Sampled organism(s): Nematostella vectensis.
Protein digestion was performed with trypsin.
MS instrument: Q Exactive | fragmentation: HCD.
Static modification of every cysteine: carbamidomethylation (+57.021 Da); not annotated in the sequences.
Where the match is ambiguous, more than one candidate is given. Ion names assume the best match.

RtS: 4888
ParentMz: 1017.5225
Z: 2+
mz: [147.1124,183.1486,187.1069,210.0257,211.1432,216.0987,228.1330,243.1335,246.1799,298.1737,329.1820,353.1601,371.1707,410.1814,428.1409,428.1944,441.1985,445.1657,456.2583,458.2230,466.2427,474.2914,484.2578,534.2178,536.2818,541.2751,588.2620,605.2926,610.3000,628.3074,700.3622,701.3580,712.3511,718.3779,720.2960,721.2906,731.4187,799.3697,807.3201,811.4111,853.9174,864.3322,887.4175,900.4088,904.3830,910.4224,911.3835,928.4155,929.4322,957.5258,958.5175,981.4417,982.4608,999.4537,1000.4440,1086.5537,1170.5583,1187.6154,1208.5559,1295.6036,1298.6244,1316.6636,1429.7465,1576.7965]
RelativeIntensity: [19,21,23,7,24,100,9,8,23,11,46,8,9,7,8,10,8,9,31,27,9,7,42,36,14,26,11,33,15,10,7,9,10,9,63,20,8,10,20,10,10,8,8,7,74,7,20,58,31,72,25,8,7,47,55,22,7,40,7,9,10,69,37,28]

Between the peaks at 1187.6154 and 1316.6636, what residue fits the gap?
The gap is 129.0482, which matches glutamate (E), residue mass 129.0426.

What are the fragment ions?
  147.11 y(1)
  246.18 y(2)
  474.29 y(4)
  731.42 y(6)
  957.53 y(8)
  1086.55 y(9)
  1187.62 y(10)
  1316.66 y(11)
  1429.75 y(12)
  1576.80 y(13)
  216.10 b(2)
  329.18 b(3)
  458.22 b(4)
  605.29 b(5)
  718.38 b(6)
  1298.62 y(11)-H2O
  441.20 b(4)-NH3
  588.26 b(5)-NH3
  700.36 b(6)-H2O
  701.36 b(6)-NH3
  228.13 NI internal
  243.13 IE internal
  712.35 PEEKEV internal

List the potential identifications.
#1 TNIEFIETEPEEKEVVK: high, 99%

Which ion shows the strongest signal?
The ion observed at m/z 216.0987 is b(2). It represents the first 2 residues (TN), charge 1+.

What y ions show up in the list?
y1, y2, y4, y6, y8, y9, y10, y11, y12 and y13.

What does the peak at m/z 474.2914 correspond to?
The ion y(4) accounts for m/z 474.2914: the last 4 residues (EVVK), charge 1+.